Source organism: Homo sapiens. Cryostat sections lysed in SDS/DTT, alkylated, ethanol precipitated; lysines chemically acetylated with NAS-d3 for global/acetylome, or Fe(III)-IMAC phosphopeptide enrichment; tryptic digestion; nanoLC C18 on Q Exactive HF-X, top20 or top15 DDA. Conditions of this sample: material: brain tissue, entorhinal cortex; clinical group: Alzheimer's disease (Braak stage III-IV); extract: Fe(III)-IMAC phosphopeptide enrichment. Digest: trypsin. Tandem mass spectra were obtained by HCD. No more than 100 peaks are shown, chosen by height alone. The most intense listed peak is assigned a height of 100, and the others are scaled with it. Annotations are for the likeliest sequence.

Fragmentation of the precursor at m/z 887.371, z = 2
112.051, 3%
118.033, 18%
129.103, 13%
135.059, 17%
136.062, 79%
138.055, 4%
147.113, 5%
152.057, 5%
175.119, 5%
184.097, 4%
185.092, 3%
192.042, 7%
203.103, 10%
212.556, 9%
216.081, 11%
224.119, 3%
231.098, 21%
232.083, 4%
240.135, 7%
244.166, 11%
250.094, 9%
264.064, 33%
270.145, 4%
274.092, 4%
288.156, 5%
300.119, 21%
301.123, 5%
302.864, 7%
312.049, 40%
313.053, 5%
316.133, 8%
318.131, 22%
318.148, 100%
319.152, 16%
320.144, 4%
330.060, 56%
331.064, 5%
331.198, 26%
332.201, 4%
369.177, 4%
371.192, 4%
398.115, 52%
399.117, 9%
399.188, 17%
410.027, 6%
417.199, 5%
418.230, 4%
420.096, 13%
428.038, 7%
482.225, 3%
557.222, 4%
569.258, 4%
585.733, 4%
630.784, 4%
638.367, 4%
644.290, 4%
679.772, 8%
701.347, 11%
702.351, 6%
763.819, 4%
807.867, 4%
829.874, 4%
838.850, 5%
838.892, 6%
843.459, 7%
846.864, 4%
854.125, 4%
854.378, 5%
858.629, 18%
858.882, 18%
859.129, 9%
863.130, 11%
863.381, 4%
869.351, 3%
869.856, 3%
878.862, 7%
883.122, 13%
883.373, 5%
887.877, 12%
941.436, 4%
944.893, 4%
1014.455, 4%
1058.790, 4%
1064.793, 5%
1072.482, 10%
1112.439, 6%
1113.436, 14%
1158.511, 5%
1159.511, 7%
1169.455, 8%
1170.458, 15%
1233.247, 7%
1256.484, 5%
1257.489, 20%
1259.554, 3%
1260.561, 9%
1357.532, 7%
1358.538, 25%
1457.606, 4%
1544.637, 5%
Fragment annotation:
y1+ +K 147.113
y3+ +PS 331.198
y4+ +S 418.230
y7+ +PEG 701.347
y10+ +PM[Oxidation]S[Phospho] 1112.439
y11+ +G 1169.455
y12+ +S 1256.484
y13+ +T 1357.532
b2+ +TE 231.098
b3+ +S 318.131
b4+ +V 417.199
y1-H2O+ 129.103
y10-H3PO4+ 1014.455
y12-H3PO4+ 1158.511
y13-H3PO4+ 1259.554
b3-H2O+ 300.119
b4-H2O+ 399.188
b7-H2O+ 644.290
a2+ 203.103
internal SVT-H2O 270.145
internal SVT 288.156
b3-H2O+ 13C 301.123
y3+ 13C 332.201
y7+ 13C 702.351
Top hit: TESVTSGPM[Oxidation]S[Phospho]PEGSPSK
Certainty: near certain, 99%
Other contenders: nothing close
Modifications: oxidation on M9 and phosphorylation on S10 | Species: Homo sapiens